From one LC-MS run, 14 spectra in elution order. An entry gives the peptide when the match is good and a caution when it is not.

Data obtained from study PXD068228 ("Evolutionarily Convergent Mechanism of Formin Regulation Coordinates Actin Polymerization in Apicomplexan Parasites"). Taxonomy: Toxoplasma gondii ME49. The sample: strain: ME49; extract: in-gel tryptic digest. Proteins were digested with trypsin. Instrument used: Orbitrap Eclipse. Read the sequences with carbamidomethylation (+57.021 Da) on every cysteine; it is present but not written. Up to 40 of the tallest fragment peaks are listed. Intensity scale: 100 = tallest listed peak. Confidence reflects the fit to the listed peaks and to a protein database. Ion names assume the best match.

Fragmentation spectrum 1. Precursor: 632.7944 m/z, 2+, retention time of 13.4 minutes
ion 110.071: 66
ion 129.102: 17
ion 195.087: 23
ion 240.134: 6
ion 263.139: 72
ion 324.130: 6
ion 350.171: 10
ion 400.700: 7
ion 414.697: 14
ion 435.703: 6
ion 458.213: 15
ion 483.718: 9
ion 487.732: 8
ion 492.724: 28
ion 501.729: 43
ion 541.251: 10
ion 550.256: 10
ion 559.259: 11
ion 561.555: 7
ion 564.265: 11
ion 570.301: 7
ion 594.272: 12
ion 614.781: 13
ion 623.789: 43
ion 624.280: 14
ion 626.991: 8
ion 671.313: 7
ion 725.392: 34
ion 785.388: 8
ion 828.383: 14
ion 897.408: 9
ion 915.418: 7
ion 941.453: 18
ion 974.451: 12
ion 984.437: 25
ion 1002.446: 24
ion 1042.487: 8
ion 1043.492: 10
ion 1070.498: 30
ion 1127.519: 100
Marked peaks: y2 263.139; y3 350.171; y6 671.313; y8 941.453; y9 1070.498; y10 1127.519; y10(2+) 564.265; b2 195.087; b3 324.130; b5 594.272; b7 828.383; b7(2+) 414.697; b8 915.418; b8(2+) 458.213; b9 1002.446; b9(2+) 501.729; b10(2+) 550.256; b8-H2O 897.408; b9-H2O 984.437; b9-H2O(2+) 492.724; b10-H2O(2+) 541.251; a9 974.451; parent-H2O(2+) 623.789; parent-NH3(2+) 624.280; H immonium 110.071
Likeliest peptide: HGENRPHSSPF - almost certain
Molecular formula: C54H77N19O17; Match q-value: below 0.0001; Taxon: Toxoplasma gondii; Stretches of unproven order: N4-R5, P6-H7

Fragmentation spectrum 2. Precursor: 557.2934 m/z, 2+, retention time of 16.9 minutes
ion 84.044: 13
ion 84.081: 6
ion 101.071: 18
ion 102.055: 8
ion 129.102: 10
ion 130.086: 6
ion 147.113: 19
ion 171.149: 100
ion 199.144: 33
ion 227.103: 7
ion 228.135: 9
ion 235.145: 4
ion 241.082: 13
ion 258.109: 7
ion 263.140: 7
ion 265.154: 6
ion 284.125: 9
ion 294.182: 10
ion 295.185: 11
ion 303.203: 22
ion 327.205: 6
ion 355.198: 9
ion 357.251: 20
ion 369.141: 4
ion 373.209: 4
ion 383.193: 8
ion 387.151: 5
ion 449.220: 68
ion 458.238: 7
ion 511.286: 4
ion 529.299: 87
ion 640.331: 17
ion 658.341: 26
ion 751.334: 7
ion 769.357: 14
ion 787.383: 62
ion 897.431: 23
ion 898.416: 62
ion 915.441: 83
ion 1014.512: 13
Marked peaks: y1 147.113; y3 303.203; y5 529.299; y5(2+) 265.154; y6 658.341; y7 787.383; y8 915.441; y9 1014.512; b2 199.144; b3 327.205; y1-H2O 129.102; y1-NH3 130.086; y5-H2O 511.286; y6-H2O 640.331; y8-H2O 897.431; y8-NH3 898.416; y8-H2O(2+) 449.220; a2 171.149; int EP 227.103; int VQ 228.135; int QE 258.109; int PEG 284.125; int QEE-H2O 369.141; int PEGV 383.193; int QEE 387.151; E-H2O immonium 84.044; K-NH3 immonium 84.081; Q immonium 101.071; E immonium 102.055
Likeliest peptide: VVQEEPEGVK - almost certain
Molecular formula: C48H80N12O18; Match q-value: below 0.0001; Taxon: Toxoplasma gondii; Stretches of unproven order: P6-E7, G8-V9

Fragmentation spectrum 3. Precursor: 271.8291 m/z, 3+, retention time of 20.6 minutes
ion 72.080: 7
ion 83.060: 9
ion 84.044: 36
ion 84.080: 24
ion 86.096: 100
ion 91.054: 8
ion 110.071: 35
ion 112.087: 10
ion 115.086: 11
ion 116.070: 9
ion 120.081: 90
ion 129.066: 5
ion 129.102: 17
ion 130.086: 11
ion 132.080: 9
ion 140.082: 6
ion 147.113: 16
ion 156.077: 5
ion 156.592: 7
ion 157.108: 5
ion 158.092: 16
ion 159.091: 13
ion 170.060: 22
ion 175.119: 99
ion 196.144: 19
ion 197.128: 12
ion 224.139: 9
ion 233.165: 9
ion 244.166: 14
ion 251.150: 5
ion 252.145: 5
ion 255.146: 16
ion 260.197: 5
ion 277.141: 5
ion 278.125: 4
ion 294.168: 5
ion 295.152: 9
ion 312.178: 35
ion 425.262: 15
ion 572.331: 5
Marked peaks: y1 175.119; y2 312.178; y2(2+) 156.592; y1-H2O 157.108; y1-NH3 158.092; y2-H2O 294.168; y2-NH3 295.152; L/I immonium 86.096; H immonium 110.071; R-NH3 immonium 112.087; F immonium 120.081
Likeliest peptide: LGLAFHR - about even

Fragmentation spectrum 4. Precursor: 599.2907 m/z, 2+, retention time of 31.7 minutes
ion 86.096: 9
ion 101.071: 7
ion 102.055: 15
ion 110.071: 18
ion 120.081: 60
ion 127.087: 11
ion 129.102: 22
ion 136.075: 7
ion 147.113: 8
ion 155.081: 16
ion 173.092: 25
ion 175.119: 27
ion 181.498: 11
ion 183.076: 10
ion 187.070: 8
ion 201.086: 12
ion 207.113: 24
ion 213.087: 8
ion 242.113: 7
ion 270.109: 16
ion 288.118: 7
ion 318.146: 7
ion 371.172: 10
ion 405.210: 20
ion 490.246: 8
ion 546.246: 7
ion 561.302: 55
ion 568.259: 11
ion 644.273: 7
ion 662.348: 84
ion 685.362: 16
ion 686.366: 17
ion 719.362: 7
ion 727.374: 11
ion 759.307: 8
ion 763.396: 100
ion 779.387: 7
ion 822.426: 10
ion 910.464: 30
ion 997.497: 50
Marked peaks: y1 175.119; y3 405.210; y5 561.302; y6 662.348; y7 763.396; y8 910.464; y9 997.497; b2 201.086; b3 288.118; y9-H2O(2+) 490.246; b2-H2O 183.076; b3-H2O 270.109; a1 102.055; a2 173.092; F immonium 120.081
Likeliest peptide: EASFTTGVTER - almost certain
Molecular formula: C50H80N14O20; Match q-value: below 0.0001; Taxon: Toxoplasma gondii; Stretches of unproven order: E1-A2, G7-V8, T9-E10

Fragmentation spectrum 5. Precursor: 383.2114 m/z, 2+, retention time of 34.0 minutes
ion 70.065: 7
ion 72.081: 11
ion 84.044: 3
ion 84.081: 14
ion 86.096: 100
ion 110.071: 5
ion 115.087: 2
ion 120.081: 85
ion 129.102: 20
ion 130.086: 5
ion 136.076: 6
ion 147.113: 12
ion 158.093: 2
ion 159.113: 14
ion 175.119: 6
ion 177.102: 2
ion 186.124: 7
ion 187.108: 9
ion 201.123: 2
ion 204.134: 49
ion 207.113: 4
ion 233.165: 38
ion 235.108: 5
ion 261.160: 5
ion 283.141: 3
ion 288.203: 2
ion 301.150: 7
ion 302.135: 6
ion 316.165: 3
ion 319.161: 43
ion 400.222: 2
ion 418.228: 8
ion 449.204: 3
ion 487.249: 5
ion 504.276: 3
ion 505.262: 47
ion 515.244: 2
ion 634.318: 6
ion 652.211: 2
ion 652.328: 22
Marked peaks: y1 147.113; y2 204.134; y3 319.161; y4 418.228; y5 505.262; y6 652.328; b2 261.160; y1-H2O 129.102; y1-NH3 130.086; y2-H2O 186.124; y2-NH3 187.108; y3-H2O 301.150; y3-NH3 302.135; y4-H2O 400.222; y5-H2O 487.249; y6-H2O 634.318; a2 233.165; int FS-CO 207.113; int FS 235.108; int FSVD 449.204; V immonium 72.081; K-NH3 immonium 84.081; L/I immonium 86.096; F immonium 120.081
Likeliest peptide: LFSVDGK - almost certain
Molecular formula: C35H56N8O11; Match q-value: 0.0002; Taxon: Toxoplasma gondii; Stretches of unproven order: none

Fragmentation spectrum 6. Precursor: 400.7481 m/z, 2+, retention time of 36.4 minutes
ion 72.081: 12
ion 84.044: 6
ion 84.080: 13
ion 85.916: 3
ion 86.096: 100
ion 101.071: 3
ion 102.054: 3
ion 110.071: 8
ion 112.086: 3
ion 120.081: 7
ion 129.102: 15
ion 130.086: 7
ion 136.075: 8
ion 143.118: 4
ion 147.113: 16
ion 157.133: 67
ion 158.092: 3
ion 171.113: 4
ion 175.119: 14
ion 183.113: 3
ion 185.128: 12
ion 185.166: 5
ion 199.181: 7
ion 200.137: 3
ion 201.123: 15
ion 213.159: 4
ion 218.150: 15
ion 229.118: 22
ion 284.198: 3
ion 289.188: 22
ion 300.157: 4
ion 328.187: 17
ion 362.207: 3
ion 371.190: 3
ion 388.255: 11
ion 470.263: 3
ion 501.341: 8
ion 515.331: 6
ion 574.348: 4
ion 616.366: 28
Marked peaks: y1 147.113; y2 218.150; y3 289.188; y4 388.255; y6 616.366; b2 185.128; b3 284.198; y1-H2O 129.102; y1-NH3 130.086; y2-H2O 200.137; y2-NH3 201.123; a2 157.133; int VA-CO 143.118; int VA 171.113; int IV-CO 185.166; int IV 213.159; int VE 229.118; int EVA 300.157; int VEV 328.187; int EVAA 371.190; V immonium 72.081; E-H2O immonium 84.044; K-NH3 immonium 84.080; L/I immonium 86.096; E immonium 102.054
Likeliest peptide: AIVEVAAK - almost certain
Molecular formula: C36H65N9O11; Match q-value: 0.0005; Taxon: Toxoplasma gondii; Stretches of unproven order: A1-I2

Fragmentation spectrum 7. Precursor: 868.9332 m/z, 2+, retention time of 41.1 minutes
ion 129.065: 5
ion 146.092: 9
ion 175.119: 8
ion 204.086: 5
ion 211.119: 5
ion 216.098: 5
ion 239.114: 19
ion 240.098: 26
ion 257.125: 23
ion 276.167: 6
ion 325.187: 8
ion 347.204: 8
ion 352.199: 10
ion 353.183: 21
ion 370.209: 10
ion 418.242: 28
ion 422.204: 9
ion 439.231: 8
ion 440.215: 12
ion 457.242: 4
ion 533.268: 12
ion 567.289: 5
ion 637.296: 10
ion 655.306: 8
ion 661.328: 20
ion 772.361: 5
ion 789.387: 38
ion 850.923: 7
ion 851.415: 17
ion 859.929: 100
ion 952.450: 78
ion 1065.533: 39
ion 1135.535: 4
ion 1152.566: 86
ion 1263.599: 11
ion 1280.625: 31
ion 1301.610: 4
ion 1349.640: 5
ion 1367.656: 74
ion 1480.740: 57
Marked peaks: y1 175.119; y2 276.167; y3 347.204; y4 418.242; y5 533.268; y6 661.328; y7 789.387; y8 952.450; y9 1065.533; y10 1152.566; y11 1280.625; y12 1367.656; y13 1480.740; b2 257.125; b3 370.209; b4 457.242; y7-NH3 772.361; y10-NH3 1135.535; y11-NH3 1263.599; y12-H2O 1349.640; b2-H2O 239.114; b2-NH3 240.098; b3-H2O 352.199; b3-NH3 353.183; b4-H2O 439.231; b4-NH3 440.215; b5-H2O 567.289; b6-NH3 655.306; b11-H2O 1301.610; parent-H2O(2+) 859.929; int SQ 216.098
Likeliest peptide: QQLSQSLYQQDAATR - almost certain
Molecular formula: C72H117N23O27; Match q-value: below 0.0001; Taxon: Toxoplasma gondii; Stretches of unproven order: none

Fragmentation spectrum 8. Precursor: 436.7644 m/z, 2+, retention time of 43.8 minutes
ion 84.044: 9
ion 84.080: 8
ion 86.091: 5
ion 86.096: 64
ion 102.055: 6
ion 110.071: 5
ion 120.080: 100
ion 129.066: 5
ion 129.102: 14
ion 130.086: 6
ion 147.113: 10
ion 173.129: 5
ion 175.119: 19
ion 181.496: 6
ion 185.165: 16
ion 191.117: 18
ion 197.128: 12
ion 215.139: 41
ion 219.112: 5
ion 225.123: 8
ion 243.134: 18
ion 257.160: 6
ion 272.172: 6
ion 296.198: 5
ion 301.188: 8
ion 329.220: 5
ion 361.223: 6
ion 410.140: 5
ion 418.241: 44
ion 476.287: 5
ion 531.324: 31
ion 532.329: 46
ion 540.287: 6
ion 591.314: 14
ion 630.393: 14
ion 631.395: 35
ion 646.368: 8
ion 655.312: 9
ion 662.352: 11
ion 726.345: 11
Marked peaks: y1 175.119; y3 361.223; y4 418.241; y5 531.324; y6 630.393; b2 243.134; y2-NH3 257.160; b2-H2O 225.123; a1 102.055; a2 215.139; E-H2O immonium 84.044; L/I immonium 86.096
Likeliest peptide: ELVLGSVR - almost certain
Molecular formula: C38H69N11O12; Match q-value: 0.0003; Taxon: Toxoplasma gondii; Stretches of unproven order: E1-L2, S6-V7

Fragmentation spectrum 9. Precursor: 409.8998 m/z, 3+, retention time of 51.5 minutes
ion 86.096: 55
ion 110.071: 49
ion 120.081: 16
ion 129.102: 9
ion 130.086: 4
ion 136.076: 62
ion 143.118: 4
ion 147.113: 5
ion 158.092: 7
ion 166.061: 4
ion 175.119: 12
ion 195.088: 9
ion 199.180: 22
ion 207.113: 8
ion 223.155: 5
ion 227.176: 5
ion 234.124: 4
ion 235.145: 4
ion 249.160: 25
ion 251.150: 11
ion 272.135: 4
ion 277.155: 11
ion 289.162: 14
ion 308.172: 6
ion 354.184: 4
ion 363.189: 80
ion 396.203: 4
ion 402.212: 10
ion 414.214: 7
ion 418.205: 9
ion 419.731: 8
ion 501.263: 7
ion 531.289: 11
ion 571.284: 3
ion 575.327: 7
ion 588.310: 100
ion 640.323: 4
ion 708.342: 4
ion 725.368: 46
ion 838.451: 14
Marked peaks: y1 175.119; y3 289.162; y4 418.205; y5 531.289; y6 588.310; y7 725.368; y7(2+) 363.189; y8 838.451; y8(2+) 419.731; y9(2+) 501.263; b2 227.176; y1-NH3 158.092; y3-NH3 272.135; y6-NH3 571.284; y7-NH3 708.342; y7-H2O(2+) 354.184; a2 199.180; int HG 195.088; int LH-CO 223.155; int LY-CO 249.160; int LH 251.150; int LY 277.155; int LHG 308.172; int YLH 414.214; L/I immonium 86.096; H immonium 110.071; Y immonium 136.076
Likeliest peptide: ILYLHGLEGGR - almost certain
Molecular formula: C56H90N16O15; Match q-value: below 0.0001; Taxon: Toxoplasma gondii; Stretches of unproven order: none

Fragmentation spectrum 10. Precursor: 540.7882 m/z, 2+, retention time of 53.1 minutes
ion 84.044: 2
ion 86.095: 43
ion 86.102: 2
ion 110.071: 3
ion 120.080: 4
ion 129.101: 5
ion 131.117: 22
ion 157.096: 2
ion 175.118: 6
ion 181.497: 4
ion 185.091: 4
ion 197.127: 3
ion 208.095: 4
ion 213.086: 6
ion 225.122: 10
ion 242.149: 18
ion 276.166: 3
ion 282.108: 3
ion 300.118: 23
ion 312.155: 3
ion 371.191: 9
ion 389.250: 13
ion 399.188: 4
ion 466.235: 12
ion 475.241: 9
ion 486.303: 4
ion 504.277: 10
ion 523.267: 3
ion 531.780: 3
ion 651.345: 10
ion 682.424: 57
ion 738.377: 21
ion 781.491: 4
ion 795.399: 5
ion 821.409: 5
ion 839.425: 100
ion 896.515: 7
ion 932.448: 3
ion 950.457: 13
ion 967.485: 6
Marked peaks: y1 175.118; y2 276.166; y3 389.250; y4 504.277; y5 651.345; y6 738.377; y7 839.425; y8 967.485; b2 242.149; y7-H2O 821.409; y8-NH3 950.457; y8-H2O(2+) 475.241; b2-NH3 225.122; parent-H2O(2+) 531.780; Q-NH3 immonium 84.044; L/I immonium 86.095; F immonium 120.080
Likeliest peptide: LQTSFDLTR - almost certain
Molecular formula: C47H77N13O16; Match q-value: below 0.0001; Taxon: Toxoplasma gondii; Stretches of unproven order: none
Probably co-isolated: SPDVPVPLTR, 2+, precursor 540.81. Ions: b2 185.091; b3 300.118; b4 399.188; y4 486.303; y6 682.424; y7 781.491; y8 896.515

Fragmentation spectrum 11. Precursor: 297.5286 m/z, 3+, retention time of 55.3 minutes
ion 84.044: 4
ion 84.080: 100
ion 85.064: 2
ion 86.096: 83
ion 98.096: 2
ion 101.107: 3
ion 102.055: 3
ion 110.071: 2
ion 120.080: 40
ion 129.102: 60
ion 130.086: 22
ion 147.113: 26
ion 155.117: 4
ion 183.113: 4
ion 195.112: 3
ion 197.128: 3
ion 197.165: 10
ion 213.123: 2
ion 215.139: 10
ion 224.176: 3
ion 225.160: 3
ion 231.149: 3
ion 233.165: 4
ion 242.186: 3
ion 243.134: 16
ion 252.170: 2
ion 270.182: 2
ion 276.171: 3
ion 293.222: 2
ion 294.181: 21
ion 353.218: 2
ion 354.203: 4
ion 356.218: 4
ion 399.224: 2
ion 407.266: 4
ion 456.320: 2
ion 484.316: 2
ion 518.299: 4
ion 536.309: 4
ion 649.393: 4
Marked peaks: y1 147.113; y2 294.181; y3 407.266; y4 536.309; y5 649.393; b2 242.186; b4 484.316; y1-H2O 129.102; y1-NH3 130.086; y2-H2O 276.171; y4-H2O 518.299; b2-H2O 224.176; b2-NH3 225.160; a4 456.320; int IE-CO 215.139; int IE 243.134; int IEL 356.218; E-H2O immonium 84.044; K-NH3 immonium 84.080; L/I immonium 86.096; K immonium 101.107; E immonium 102.055; F immonium 120.080
Likeliest peptide: IKIELFK - almost certain
Molecular formula: C44H75N9O10; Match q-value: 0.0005; Taxon: Toxoplasma gondii; Stretches of unproven order: I1-K2

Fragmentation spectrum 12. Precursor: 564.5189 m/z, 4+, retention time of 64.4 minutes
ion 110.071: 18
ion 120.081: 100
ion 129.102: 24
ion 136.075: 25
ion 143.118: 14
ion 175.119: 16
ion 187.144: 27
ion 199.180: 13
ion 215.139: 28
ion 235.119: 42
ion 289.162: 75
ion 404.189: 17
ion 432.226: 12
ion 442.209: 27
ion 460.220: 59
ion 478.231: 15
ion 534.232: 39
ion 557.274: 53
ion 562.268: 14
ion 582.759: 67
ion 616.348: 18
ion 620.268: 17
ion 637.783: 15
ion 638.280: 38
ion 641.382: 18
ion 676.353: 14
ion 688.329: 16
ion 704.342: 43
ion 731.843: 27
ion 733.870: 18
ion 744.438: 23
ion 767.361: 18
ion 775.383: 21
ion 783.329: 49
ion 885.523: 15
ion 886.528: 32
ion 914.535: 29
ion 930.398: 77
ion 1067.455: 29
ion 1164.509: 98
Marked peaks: y1 175.119; y2 289.162; y3 404.189; y5 620.268; y6 783.329; y7 930.398; y8 1067.455; y8(2+) 534.232; y9 1164.509; y9(2+) 582.759; y12(2+) 731.843; y13(2+) 767.361; b4 478.231; y10-H2O(2+) 637.783; y10-NH3(2+) 638.280; b4-H2O 460.220; b5-H2O 557.274; b6-H2O 704.342; b7-H2O 775.383; int PH 235.119; H immonium 110.071; F immonium 120.081; Y immonium 136.075
Likeliest peptide: EGKYPFAAVQPHFYTDDNR - almost certain
Molecular formula: C103H143N27O31; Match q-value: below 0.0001; Taxon: Toxoplasma gondii; Stretches of unproven order: E1-Y4, P5-F6, A8-Q10, T15-D16

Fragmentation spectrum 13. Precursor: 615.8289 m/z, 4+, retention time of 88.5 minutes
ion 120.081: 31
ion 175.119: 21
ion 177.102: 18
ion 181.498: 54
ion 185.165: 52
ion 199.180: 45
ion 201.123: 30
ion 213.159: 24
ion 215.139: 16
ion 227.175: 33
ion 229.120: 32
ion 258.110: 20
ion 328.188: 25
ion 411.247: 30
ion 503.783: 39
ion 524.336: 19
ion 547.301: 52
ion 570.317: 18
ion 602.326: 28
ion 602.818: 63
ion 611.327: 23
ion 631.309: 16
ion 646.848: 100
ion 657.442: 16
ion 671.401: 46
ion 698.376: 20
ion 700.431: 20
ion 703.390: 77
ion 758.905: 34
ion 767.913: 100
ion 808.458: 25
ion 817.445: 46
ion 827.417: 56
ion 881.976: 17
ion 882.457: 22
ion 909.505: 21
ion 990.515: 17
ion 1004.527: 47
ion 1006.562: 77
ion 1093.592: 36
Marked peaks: y1 175.119; y3 411.247; y4 524.336; y5 671.401; y6 808.458; y7 909.505; y8 1006.562; y8(2+) 503.783; y9 1093.592; y9(2+) 547.301; y10(2+) 611.327; y11(2+) 646.848; y12(2+) 703.390; y13(2+) 767.913; y14(2+) 817.445; y15(2+) 881.976; b2 213.159; b3 328.188; b5 570.317; b6 698.376; b7 827.417; y10-H2O(2+) 602.326; y10-NH3(2+) 602.818; y13-H2O(2+) 758.905; a2 185.165; int DL-CO 201.123; int DL 229.120; int EQ 258.110; F immonium 120.081
Likeliest peptide: LVDLEQEVELAQSPTHFIHVR - almost certain
Molecular formula: C110H174N30O34; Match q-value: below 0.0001; Taxon: Toxoplasma gondii; Stretches of unproven order: L1-V2, L4-E5, H19-V20

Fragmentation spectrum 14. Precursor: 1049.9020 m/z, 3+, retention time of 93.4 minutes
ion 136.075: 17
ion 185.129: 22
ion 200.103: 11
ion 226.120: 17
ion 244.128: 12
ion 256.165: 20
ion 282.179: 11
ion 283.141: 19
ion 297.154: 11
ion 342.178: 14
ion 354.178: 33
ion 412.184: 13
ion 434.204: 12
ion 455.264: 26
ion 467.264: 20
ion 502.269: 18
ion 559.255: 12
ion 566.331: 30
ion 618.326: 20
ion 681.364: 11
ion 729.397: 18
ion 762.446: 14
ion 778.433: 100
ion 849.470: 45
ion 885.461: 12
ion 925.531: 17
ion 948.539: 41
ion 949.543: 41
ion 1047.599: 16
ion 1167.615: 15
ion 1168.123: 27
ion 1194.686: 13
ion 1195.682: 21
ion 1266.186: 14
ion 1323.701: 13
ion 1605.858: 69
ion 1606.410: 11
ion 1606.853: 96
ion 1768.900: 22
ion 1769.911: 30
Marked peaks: y8 778.433; y9 849.470; y10 948.539; y11 1047.599; y12 1194.686; y16 1605.858; y17 1768.900; b2 185.129; b3 256.165; b6 455.264; b7 618.326; b12 1167.615; int AAG 200.103; int PQ 226.120; int PGQ 283.141; int PQQ 354.178; int PGQE 412.184; int PQQL 467.264; int PGQEF 559.255; int PQQLV 566.331; int PQQLVY 729.397; Y immonium 136.075; y10 iso1 949.543; y16 iso1 1606.853; y17 iso1 1769.911
Likeliest peptide: ALAAGAYPVPQQLVYPGQEFVVAPGGAIHAR - highly likely
Molecular formula: C146H223N39O39; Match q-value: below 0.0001; Taxon: Toxoplasma gondii; Stretches of unproven order: A1-L2, A4-A6, P8-Q12, L13-V14, P16-E19, P24-R31